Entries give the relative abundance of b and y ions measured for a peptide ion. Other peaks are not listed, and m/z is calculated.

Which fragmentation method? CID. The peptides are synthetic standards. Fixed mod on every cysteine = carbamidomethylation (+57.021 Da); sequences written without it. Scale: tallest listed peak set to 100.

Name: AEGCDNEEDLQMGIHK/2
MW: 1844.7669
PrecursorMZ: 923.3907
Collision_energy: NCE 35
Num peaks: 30
284.172 5 y2
397.256 3 y3
418.139 3 b4
454.277 20 y4
533.166 9 b5
585.318 31 y5
647.209 4 b6
657.311 5 y11^2+
713.376 22 y6
714.825 8 y12^2+
776.252 11 b7
794.840 9 y13^2+
823.351 100 y14^2+
826.460 58 y7
850.338 15 b15^2+
887.872 14 y15^2+
905.294 68 b8
941.487 29 y8
1020.321 27 b9
1070.530 36 y9
1133.405 9 b10
1199.573 17 y10
1261.464 11 b11
1313.615 30 y11
1392.504 10 b12
1428.642 14 y12
1449.526 2 b13
1562.610 12 b14
1645.694 3 y14
1699.669 5 b15

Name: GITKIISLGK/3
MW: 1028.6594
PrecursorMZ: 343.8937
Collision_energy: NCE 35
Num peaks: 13
171.113 8 b2
202.629 3 y4^2+
204.134 2 y2
259.171 2 y5^2+
313.715 4 b6^2+
317.218 3 y3
357.231 2 b7^2+
379.760 1 y7^2+
404.250 17 y4
413.773 1 b8^2+
430.284 100 y8^2+
513.340 3 b5
517.334 1 y5

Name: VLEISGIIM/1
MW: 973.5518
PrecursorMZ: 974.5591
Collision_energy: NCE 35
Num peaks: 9
342.202 1 b3
455.286 3 b4
520.280 3 y5
542.318 2 b5
599.340 27 b6
633.364 3 y6
712.424 100 b7
762.407 2 y7
825.508 72 b8

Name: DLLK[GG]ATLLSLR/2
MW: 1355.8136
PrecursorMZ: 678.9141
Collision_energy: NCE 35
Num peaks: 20
229.118 11 b2
288.203 7 y2
342.202 11 b3
375.235 42 y3
488.319 39 y4
508.317 40 y8^2+
564.859 78 y9^2+
584.340 31 b4
601.403 20 y5
621.401 39 y10^2+
655.377 15 b5
702.451 46 y6
756.425 9 b6
773.488 100 y7
869.509 17 b7
982.593 26 b8
1015.626 27 y8
1069.625 5 b9
1128.710 4 y9
1182.709 5 b10

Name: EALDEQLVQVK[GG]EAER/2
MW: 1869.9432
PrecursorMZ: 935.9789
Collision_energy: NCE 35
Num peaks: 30
304.162 3 y2
375.199 10 y3
429.198 3 b4
487.257 2 y7^2+
504.241 25 y4
558.241 3 b5
657.362 2 y10^2+
686.299 8 b6
721.884 5 y11^2+
746.379 75 y5
748.883 2 b12^2+
779.397 14 y12^2+
784.402 2 b13^2+
799.383 14 b7
835.939 7 y13^2+
845.448 42 y6
871.458 4 y14^2+
898.452 21 b8
973.506 100 y7
1026.510 7 b9
1072.575 63 y8
1125.579 16 b10
1185.659 30 y9
1313.717 13 y10
1367.717 6 b11
1442.760 5 y11
1496.759 3 b12
1557.787 3 y12
1567.796 2 b13
1696.839 3 b14